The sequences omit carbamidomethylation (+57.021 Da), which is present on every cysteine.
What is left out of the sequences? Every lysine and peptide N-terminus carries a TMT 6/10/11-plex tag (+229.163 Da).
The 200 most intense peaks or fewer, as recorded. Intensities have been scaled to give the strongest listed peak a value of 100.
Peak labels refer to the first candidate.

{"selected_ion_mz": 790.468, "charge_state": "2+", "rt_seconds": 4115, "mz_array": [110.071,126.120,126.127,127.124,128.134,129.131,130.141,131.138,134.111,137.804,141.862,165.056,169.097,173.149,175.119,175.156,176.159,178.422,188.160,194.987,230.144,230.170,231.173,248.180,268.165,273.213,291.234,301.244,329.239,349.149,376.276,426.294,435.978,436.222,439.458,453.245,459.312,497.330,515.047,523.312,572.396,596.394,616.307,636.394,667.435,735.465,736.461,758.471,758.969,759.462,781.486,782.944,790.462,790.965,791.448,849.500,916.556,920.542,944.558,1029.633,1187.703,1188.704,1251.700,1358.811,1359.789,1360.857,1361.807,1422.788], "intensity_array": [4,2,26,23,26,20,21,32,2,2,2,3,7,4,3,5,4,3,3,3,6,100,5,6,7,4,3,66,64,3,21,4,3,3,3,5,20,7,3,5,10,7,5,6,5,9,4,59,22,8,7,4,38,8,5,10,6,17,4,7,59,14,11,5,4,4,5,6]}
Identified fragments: 230.170 = cleaved tag; 301.244 = a1; 329.239 = b1; 758.471 = precursor-CH4SO++; 1187.703 = y9-CH4SO; 131.138 = reporter ion; 128.134 = reporter ion; 126.127 = reporter ion; 127.124 = reporter ion; 758.969 = precursor-CH4SO++ isotope; 376.276 = y1; 130.141 = reporter ion; 459.312 = y2-CH4SO; 129.131 = reporter ion; 920.542 = y6-CH4SO; 1188.704 = y9-CH4SO isotope; 1251.700 = y9; 572.396 = y3-CH4SO; 849.500 = y5-CH4SO; 735.465 = y4-CH4SO; 497.330 = b3; 268.165 = int PAV; 596.394 = b4; 781.486 = b6; 636.394 = y3; 523.312 = y2; 231.173 = cleaved tag isotope; 616.307 = int PAVANY; 667.435 = b5; 453.245 = int PAVAN; 426.294 = b2; 349.149 = int ANY; 126.120 = reporter ion
Potential peptides:
1) VPAVANYIM[Oxidation]K (confidence 0.99)
Modifications: oxidation on M9; Calculated mass: 1578.9209 Da; Neutral mass: 1578.921 Da; Order not shown by the fragments: none

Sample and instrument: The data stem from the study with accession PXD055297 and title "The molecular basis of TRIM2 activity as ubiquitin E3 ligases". The study's record names Homo sapiens and Mus musculus. Experimental condition: method: TMT isobaric labelling, high pH reversed-phase fractionation, nanoLC-MS/MS DDA; fraction: fraction 7. Proteins were digested with trypsin. Ions fragmented via HCD.